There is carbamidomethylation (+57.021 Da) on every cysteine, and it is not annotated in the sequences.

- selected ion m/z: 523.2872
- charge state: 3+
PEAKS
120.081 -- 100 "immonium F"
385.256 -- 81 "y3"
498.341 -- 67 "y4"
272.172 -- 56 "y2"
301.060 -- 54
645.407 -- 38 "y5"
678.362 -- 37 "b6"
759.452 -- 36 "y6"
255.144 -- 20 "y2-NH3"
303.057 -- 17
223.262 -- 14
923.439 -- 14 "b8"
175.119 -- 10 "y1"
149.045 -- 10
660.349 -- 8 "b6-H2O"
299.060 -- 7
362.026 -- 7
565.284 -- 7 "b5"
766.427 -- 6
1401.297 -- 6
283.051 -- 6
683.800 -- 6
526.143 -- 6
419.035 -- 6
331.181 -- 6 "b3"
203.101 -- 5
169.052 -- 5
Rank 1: KAMFSIMNFLLPR, 99%
Modified residues: none; Calculated mass: 1566.8415 Da; Precursor mass error: -1.1 ppm; Share of listed intensity explained: 75%; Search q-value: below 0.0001; Taxon: Nitrososphaera viennensis; Neutral mass: 1566.840 Da; Residues whose order the peaks leave open: K1-M3, F4-S5

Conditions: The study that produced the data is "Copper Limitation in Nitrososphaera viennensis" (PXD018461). Organism of origin: Nitrososphaera viennensis EN76. Sample details: strain: EN76; material: cells; treatment: copper limitation (TETA chelator); time: 13 days; extract: TRIzol protein extract. The protein sample was treated with trypsin for digestion. The instrument used was Q Exactive Plus. Fragment peaks have been charge-reduced to 1+ wherever their charge could be determined.